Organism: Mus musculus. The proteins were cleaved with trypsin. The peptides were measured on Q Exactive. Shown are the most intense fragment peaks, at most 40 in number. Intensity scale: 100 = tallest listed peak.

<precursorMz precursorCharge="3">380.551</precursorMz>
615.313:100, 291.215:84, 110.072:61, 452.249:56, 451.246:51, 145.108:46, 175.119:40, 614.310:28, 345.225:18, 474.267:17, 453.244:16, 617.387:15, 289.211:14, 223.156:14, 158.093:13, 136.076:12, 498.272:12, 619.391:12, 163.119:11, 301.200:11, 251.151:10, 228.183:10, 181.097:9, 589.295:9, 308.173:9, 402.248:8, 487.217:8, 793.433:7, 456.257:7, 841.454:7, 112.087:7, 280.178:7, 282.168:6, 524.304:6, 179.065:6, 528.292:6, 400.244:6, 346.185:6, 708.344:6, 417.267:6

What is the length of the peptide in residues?
8 amino acid residues.

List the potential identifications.
[iTRAQ4plex]-HLRDEGLR, near certain

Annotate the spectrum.
175.119 y(1), 345.225 y(3), 474.267 y(4), 589.295 y(5), 282.168 b(1), 158.093 y(1)-17, 456.257 y(4)-18, 841.454 y(7)-17, 110.072 immonium H, 112.087 immonium R-17, 145.108 cleaved tag